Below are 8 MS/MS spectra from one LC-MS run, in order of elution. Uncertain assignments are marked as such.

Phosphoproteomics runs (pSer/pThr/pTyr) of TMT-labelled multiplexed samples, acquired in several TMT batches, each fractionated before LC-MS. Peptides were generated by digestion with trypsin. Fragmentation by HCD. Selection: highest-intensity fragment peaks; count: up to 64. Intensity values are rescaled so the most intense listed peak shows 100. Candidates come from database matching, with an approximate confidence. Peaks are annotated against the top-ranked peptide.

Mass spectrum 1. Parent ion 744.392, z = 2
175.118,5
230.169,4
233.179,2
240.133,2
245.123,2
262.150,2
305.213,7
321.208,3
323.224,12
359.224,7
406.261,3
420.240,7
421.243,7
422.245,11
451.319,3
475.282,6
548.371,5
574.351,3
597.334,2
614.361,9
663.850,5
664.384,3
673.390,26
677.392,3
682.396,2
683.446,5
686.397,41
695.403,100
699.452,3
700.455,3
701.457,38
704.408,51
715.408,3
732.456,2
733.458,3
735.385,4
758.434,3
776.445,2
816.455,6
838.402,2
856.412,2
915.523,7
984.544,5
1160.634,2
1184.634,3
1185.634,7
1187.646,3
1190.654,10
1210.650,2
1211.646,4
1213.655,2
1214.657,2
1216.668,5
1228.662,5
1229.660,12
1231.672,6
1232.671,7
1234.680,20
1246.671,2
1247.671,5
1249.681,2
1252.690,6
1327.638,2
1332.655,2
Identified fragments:
prec-H3PO4^2	695.40
y6	614.36
y9	915.52
cleaved tag	305.21
y8	816.46
b2-H3PO4	475.28
y10-H3PO4	984.54
y1	175.12
prec-H2O^2	735.39
y7	715.41
b1	406.26
b3-H3PO4	574.35
b5-H3PO4	776.45
y6-NH3	597.33
b5-H2O	856.41
y2	262.15
internal PAA	240.13
y2-NH3	245.12
Leading candidate: [TMTpro]-TS[Phospho]VTTPAALSR - 98%
Chemical formula: C54[13C]7H108N15[15N]2O23P

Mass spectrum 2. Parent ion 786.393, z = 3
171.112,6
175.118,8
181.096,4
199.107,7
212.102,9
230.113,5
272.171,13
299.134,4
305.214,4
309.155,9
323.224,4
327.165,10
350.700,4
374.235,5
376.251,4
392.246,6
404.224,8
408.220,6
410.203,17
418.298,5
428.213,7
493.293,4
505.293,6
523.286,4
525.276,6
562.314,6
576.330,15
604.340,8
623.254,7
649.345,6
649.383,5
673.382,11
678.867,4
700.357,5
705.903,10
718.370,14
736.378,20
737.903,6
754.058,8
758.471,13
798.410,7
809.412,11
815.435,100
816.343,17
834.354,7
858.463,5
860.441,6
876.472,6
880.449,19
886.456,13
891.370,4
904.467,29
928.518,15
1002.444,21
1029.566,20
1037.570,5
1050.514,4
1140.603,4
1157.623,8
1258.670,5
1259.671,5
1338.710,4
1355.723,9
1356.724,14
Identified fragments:
y7	815.44
b7-H3PO4	904.47
b7	1002.44
y9	1029.57
b5-H3PO4	736.38
b5-H2O	816.34
y8	928.52
y12+i	1356.72
internal PTQ	327.17
y12	1355.72
internal PTQ-H2O	309.16
internal PN	212.10
y1	175.12
y3	404.22
y5	604.34
y10	1157.62
b5	834.35
internal PTQT	428.21
internal PT	199.11
y7-NH3	798.41
b4-H3PO4	649.35
internal PT-CO	171.11
b1	392.25
b3-H3PO4	562.31
y7^2	408.22
y11+i	1259.67
internal TQ	230.11
y11	1258.67
cleaved tag	305.21
internal PT-H2O	181.10
b2	493.29
internal PNS	299.13
y10-NH3	1140.60
Leading candidate: [TMTpro]-STS[Phospho]SSPAPTQTLPNSITQR - 70%; else [TMTpro]-STSSS[Phospho]PAPTQTLPNSITQR - 15%; else [TMTpro]-STSS[Phospho]SPAPTQTLPNSITQR - 10%
The fragments leave the site open.

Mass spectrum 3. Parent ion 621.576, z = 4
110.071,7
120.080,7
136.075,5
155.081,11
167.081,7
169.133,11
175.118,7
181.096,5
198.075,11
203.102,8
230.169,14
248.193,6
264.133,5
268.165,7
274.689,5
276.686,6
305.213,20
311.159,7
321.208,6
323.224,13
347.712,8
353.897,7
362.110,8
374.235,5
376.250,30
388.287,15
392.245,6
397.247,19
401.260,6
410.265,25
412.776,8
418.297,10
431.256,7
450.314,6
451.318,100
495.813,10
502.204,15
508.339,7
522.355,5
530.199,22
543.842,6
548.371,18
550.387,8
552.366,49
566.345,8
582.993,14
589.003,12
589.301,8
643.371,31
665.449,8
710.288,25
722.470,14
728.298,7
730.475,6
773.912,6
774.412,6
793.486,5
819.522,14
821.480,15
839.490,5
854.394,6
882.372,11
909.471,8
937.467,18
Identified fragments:
y1	451.32
y2	552.37
b4-H3PO4	643.37
b1	376.25
y5^2	410.27
internal PPS[Phospho]PA	530.20
cleaved tag	305.21
b6	937.47
y5	819.52
y4	722.47
internal PPS[Phospho]	362.11
a6	909.47
y3	665.45
internal PGL	268.17
y2^2	276.69
y12^2+i	774.41
y5-H2O^2	401.26
y12^2	773.91
b6-H3PO4	839.49
Leading candidate: [TMTpro]-APST[Phospho]PVPPS[Phospho]PAPTPGLTK[TMTpro] - 50%; else [TMTpro]-APS[Phospho]TPVPPS[Phospho]PAPTPGLTK[TMTpro] - 20%; else [TMTpro]-APST[Phospho]PVPPSPAPT[Phospho]PGLTK[TMTpro] - 10%
The fragments leave the site open.

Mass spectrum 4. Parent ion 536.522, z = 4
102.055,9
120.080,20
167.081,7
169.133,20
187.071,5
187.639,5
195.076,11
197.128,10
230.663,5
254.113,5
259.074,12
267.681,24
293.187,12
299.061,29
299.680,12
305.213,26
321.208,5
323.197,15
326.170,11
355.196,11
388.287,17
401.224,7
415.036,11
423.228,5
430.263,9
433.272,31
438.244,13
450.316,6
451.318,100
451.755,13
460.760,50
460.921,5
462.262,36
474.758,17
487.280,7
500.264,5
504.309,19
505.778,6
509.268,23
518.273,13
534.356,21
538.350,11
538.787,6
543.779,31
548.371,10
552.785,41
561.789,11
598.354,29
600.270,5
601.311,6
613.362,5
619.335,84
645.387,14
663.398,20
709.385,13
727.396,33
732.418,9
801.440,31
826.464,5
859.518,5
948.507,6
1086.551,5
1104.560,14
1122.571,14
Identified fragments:
y1	451.32
b3	619.34
y5^2	462.26
y3	727.40
b1	433.27
b5-H3PO4	801.44
y2	598.35
cleaved tag	305.21
y2-CH4SO^2	267.68
y2-CH4SO	534.36
internal PV-CO	169.13
y3-CH4SO	663.40
immonium F	120.08
b2	504.31
b8-H3PO4	1122.57
y3-H2O	709.39
y2^2	299.68
internal PVE	326.17
y3-H2O^2	355.20
internal PV	197.13
b4	732.42
immonium E	102.06
y5-CH4SO^2	430.26
b2-NH3	487.28
b6-H3PO4	948.51
y6^2	505.78
internal AD	187.07
y4	826.46
y5-CH4SO	859.52
Leading candidate: [TMTpro]-QADLS[Phospho]FSSPVEM[Oxidation]K[TMTpro] - 99%
Chemical formula: C78[13C]14H150N17[15N]4O32PS

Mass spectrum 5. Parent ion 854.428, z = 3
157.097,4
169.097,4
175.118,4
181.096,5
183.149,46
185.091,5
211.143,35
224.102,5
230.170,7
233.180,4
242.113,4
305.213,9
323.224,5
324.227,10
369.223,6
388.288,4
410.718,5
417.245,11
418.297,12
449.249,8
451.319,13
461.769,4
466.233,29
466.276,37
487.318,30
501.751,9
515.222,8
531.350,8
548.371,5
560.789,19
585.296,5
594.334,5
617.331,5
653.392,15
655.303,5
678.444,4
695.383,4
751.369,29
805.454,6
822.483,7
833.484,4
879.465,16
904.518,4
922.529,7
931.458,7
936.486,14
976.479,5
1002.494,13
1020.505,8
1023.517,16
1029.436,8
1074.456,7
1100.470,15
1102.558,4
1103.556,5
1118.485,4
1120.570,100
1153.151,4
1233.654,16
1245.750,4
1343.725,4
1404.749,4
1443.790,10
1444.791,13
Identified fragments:
y11	1120.57
internal PI-CO	183.15
y4	466.28
internal PI	211.14
b2-H3PO4	487.32
b4-H3PO4	751.37
y11^2	560.79
y12	1233.65
y10	1023.52
y8	879.47
b7-H2O	1100.47
y9	936.49
y14+i	1444.79
b1	418.30
y14	1443.79
internal PIL	324.23
cleaved tag	305.21
b7-H3PO4	1020.51
y4-NH3	449.25
b6-H2O	1029.44
y18-H2O^2	931.46
y3	369.22
y12^2	617.33
internal PSG-H2O	224.10
internal PS	185.09
b2	585.30
y11-H2O+i	1103.56
y5	594.33
b7	1118.49
y6	695.38
y11-H2O	1102.56
b10-H3PO4	1343.73
y1	175.12
internal AP	169.10
internal PS-CO	157.10
internal PSG	242.11
Leading candidate: [TMTpro]-LS[Phospho]PS[Phospho]PTAPILPSGPSTQPPPR - 99%
Chemical formula: C102[13C]7H180N26[15N]2O38P2

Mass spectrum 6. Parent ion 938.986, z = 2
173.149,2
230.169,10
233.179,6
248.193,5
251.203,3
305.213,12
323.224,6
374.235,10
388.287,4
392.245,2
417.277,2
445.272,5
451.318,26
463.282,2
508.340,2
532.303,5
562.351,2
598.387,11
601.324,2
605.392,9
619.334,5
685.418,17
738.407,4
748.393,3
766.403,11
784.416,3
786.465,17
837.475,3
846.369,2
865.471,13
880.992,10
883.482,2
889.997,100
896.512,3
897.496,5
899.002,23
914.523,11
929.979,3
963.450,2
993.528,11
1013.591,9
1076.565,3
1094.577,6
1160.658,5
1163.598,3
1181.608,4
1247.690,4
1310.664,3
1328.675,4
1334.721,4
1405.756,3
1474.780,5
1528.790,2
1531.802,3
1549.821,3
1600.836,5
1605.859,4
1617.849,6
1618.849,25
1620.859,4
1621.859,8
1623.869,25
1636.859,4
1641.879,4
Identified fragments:
prec-H3PO4^2	890.00
y1	451.32
y3	685.42
y4	786.47
b6-H3PO4	865.47
cleaved tag	305.21
b5-H3PO4	766.40
b7-H3PO4	993.53
y2	598.39
y5	914.52
y6	1013.59
b8-H3PO4	1094.58
b2-H3PO4	445.27
b4-H3PO4	619.33
y5-NH3	897.50
y7	1160.66
b3-H3PO4	532.30
y8	1247.69
b10-H3PO4	1328.68
y9	1334.72
b9-H3PO4	1181.61
y5-H2O	896.51
y10	1405.76
prec-H2O^2	929.98
b6	963.45
b5-H2O	846.37
Leading candidate: [TMTpro]-S[Phospho]ASSFVQTSFK[TMTpro] - 55%; else [TMTpro]-SAS[Phospho]SFVQTSFK[TMTpro] - 45%
The fragments leave the site open.

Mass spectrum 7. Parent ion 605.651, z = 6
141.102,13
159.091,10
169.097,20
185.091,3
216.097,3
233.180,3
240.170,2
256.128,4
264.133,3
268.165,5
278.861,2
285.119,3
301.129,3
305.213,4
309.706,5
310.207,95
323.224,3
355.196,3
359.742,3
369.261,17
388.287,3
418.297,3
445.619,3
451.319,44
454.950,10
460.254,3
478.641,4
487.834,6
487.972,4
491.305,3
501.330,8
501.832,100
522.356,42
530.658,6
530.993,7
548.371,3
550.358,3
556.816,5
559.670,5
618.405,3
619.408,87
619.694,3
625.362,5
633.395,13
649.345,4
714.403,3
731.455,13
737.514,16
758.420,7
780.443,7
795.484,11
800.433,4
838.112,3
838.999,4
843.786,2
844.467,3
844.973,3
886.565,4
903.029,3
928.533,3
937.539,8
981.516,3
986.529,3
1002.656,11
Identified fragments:
b4^2	501.83
y3^2	310.21
y3	619.41
y1	451.32
y2	522.36
internal PA	169.10
b1^2	369.26
b1	737.51
b9-H3PO4^2	731.46
internal PA-CO	141.10
b7-H3PO4^2	633.40
b4	1002.66
b10-H3PO4^2	795.48
immonium W	159.09
b9^2	780.44
internal PAV	268.17
cleaved tag	305.21
internal SPA	256.13
b11-H3PO4^2	839.00
y6	886.57
b13-H3PO4^2	986.53
y4^2	359.74
internal PS	185.09
internal SPAV	355.20
internal QS	216.10
b10^2+i	844.97
internal NW	301.13
b12-H3PO4^2	903.03
b5^2	550.36
internal PPAPP	460.25
b10^2	844.47
Leading candidate: [TMTpro]-K[TMTpro]PPAPPS[Phospho]PVQSQS[Phospho]PSTNWSPAVPAK[TMTpro] as its M+1 isotope - 50%; else [TMTpro]-K[TMTpro]PPAPPS[Phospho]PVQSQSPSTNWS[Phospho]PAVPAK[TMTpro] as its M+1 isotope - 30%; else [TMTpro]-K[TMTpro]PPAPPS[Phospho]PVQSQS[Phospho]PSTN[Deamidated]WSPAVPAK[TMTpro] - 10%

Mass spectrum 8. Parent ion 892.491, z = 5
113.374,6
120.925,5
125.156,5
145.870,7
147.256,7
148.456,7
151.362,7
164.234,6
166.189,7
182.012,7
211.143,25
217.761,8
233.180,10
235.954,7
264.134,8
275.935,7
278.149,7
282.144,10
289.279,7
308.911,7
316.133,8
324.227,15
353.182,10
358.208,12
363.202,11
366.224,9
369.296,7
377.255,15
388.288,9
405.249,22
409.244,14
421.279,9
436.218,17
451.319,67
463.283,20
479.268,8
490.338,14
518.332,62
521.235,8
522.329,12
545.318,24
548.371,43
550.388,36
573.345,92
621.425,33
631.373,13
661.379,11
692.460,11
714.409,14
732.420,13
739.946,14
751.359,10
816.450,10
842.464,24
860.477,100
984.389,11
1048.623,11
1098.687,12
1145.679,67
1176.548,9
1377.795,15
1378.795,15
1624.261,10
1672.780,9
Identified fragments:
b6	860.48
y9^2	573.35
y1	451.32
y9	1145.68
internal PPPLL	518.33
y2	550.39
y3	621.43
internal PL	211.14
b6-H2O	842.46
internal PPPL	405.25
b2	463.28
b11+i	1378.80
b11	1377.80
internal PLL	324.23
b5-H2O	714.41
internal PTPL	409.24
b4	631.37
b5	732.42
internal PTPLL	522.33
y8	1048.62
y4	692.46
internal PPS	282.14
internal PPSA	353.18
internal PPLL	421.28
internal PPS-H2O	264.13
Leading candidate: [TMTpro]-ASPATQPPPLLPPST[Phospho]PGPDATVVGSAPTPLLPPSATAAVK[TMTpro] as its M+1 isotope - 30%; else [TMTpro]-ASPATQPPPLLPPSTPGPDATVVGSAPT[Phospho]PLLPPSATAAVK[TMTpro] as its M+1 isotope - 25%; else [TMTpro]-ASPATQPPPLLPPS[Phospho]TPGPDATVVGSAPTPLLPPSATAAVK[TMTpro] as its M+1 isotope - 15%; else [TMTpro]-ASPATQPPPLLPPSTPGPDATVVGS[Phospho]APTPLLPPSATAAVK[TMTpro] as its M+1 isotope - 10%
The fragments leave the site open.